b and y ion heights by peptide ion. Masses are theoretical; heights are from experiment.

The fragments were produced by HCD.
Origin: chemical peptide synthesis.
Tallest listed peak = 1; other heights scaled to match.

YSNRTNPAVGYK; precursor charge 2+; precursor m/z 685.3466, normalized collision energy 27
• 147.113, int 0.37 y1
• 251.103, int 0.02 b2
• 310.176, int 0.28 y2
• 367.198, int 1.00 y3
• 368.672, int 0.02 b6²⁺
• 417.199, int 0.10 b7²⁺
• 452.717, int 0.18 b8²⁺
• 466.266, int 0.30 y4
• 502.251, int 0.08 b9²⁺
• 521.247, int 0.06 b4
• 530.762, int 0.26 b10²⁺
• 537.303, int 0.03 y5
• 560.299, int 0.05 y10²⁺
• 603.815, int 0.10 y11²⁺
• 612.294, int 0.09 b11²⁺
• 622.294, int 0.03 b5
• 634.356, int 0.26 y6
• 736.337, int 0.38 b6
• 748.399, int 0.03 y7
• 833.390, int 0.02 b7
• 849.446, int 0.08 y8
• 904.427, int 0.38 b8
• 1003.496, int 0.83 b9
• 1060.517, int 0.61 b10
• 1223.580, int 0.37 b11

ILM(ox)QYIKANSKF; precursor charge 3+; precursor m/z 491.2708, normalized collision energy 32
• 166.086, int 1.00 y1
• 227.175, int 0.27 b2
• 294.181, int 0.38 y2
• 381.213, int 0.15 y3
• 495.256, int 0.22 y4
• 502.269, int 0.08 b4
• 549.801, int 0.32 y9²⁺
• 566.293, int 0.38 y5
• 623.318, int 0.97 y10²⁺
• 665.333, int 0.12 b5
• 679.860, int 0.55 y11²⁺
• 694.388, int 0.57 y6
• 807.472, int 0.35 y7
• 970.536, int 0.48 y8
• 1098.594, int 0.18 y9

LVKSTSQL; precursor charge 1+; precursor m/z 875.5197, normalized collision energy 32
• 213.160, int 0.15 b2
• 260.160, int 0.10 y2
• 341.255, int 0.16 b3
• 347.193, int 0.09 y3
• 428.287, int 0.55 b4
• 448.240, int 0.06 y4
• 529.334, int 0.20 b5
• 535.272, int 0.09 y5
• 616.366, int 0.21 b6
• 663.367, int 1.00 y6
• 744.425, int 0.30 b7
• 762.436, int 0.27 y7

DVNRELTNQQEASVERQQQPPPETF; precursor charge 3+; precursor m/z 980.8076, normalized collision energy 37
• 166.086, int 0.12 y1
• 267.134, int 0.23 y2
• 485.247, int 0.06 b4
• 493.229, int 0.21 y4
• 590.282, int 1.00 y5
• 599.794, int 0.06 b10²⁺
• 614.289, int 0.11 b5
• 687.335, int 0.80 y6
• 727.373, int 0.11 b6
• 828.421, int 0.19 b7
• 935.456, int 0.14 b16²⁺
• 935.950, int 0.05 y16²⁺
• 942.464, int 0.11 b8
• 999.485, int 0.07 b17²⁺
• 1063.515, int 0.30 b18²⁺
• 1070.522, int 0.09 b9
• 1127.544, int 0.47 b19²⁺

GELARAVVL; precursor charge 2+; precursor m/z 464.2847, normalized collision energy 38
• 132.102, int 0.61 y1
• 187.071, int 0.38 b2
• 231.170, int 0.25 y2
• 299.669, int 0.02 b6²⁺
• 300.155, int 0.10 b3
• 371.193, int 0.05 b4
• 527.294, int 0.45 b5
• 557.377, int 0.10 y5
• 598.331, int 0.66 b6
• 628.414, int 0.54 y6
• 697.399, int 1.00 b7
• 741.498, int 0.61 y7
• 796.468, int 0.26 b8

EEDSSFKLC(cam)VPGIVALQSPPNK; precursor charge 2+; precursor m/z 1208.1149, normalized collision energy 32
• 261.156, int 0.09 y2
• 358.208, int 0.07 y3
• 455.261, int 1.00 y4
• 542.293, int 0.26 y5
• 670.352, int 0.07 y6
• 823.347, int 0.08 b7
• 854.473, int 0.09 y8
• 936.431, int 0.20 b8
• 937.472, int 0.06 b17²⁺
• 1096.462, int 0.08 b9
• 1195.530, int 0.14 b10
• 1220.700, int 0.52 y12
• 1479.799, int 0.13 y14

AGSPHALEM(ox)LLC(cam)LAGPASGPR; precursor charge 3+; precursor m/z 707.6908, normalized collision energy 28
• 175.119, int 0.02 y1
• 216.098, int 0.02 b3
• 272.172, int 0.02 y2
• 292.661, int 0.12 y6²⁺
• 321.172, int 0.03 y7²⁺
• 329.193, int 0.05 y3
• 413.233, int 0.04 y9²⁺
• 416.225, int 0.04 y4
• 450.210, int 0.02 b5
• 455.708, int 0.24 b9²⁺
• 487.262, int 0.04 y5
• 493.248, int 0.06 y10²⁺
• 512.250, int 0.33 b10²⁺
• 568.792, int 0.17 b11²⁺
• 584.315, int 0.36 y6
• 634.331, int 0.09 b7
• 641.337, int 1.00 y7
• 648.807, int 0.20 b12²⁺
• 705.349, int 0.10 b13²⁺
• 712.374, int 0.73 y8
• 740.868, int 0.04 b14²⁺
• 763.373, int 0.06 b8
• 769.379, int 0.03 b15²⁺
• 825.458, int 0.32 y9
• 985.488, int 0.49 y10
• 1023.493, int 0.24 b10
• 1098.572, int 0.03 y11
• 1136.577, int 0.18 b11
• 1296.608, int 0.06 b12

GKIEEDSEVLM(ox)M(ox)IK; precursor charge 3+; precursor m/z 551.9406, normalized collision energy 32
• 147.113, int 0.18 y1
• 186.124, int 0.16 b2
• 260.197, int 0.09 y2
• 299.208, int 0.06 b3
• 334.180, int 0.18 y5²⁺
• 383.714, int 0.08 y6²⁺
• 407.232, int 0.21 y3
• 428.250, int 0.13 b4
• 554.268, int 0.56 y4
• 557.293, int 0.10 b5
• 667.352, int 1.00 y5
• 672.320, int 0.19 b6
• 759.352, int 0.17 b7
• 766.420, int 0.34 y6
• 888.395, int 0.55 b8
• 895.463, int 0.03 y7
• 987.463, int 0.16 b9

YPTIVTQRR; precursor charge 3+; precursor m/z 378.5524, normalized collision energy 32
• 175.119, int 0.19 y1
• 261.123, int 0.02 b2
• 280.667, int 0.03 y4²⁺
• 330.201, int 0.13 y5²⁺
• 331.220, int 0.01 y2
• 362.171, int 0.01 b3
• 386.743, int 0.31 y6²⁺
• 437.267, int 1.00 y7²⁺
• 459.279, int 0.01 y3
• 485.793, int 0.65 y8²⁺
• 560.326, int 0.07 y4
• 659.395, int 0.07 y5
• 772.479, int 0.02 y6
• 873.526, int 0.02 y7

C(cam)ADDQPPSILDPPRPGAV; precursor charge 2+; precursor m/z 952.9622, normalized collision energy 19
• 343.198, int 0.06 y4
• 347.102, int 0.05 b3
• 462.129, int 0.10 b4
• 590.188, int 0.51 b5
• 658.372, int 0.46 y13²⁺
• 687.240, int 0.08 b6
• 693.404, int 1.00 y7
• 808.431, int 0.16 y8
• 894.423, int 0.06 b17²⁺
• 921.515, int 0.22 y9
• 984.409, int 0.09 b9
• 1097.493, int 0.15 b10
• 1212.520, int 0.28 b11
• 1218.684, int 0.15 y12
• 1315.737, int 0.80 y13
• 1562.727, int 0.08 b14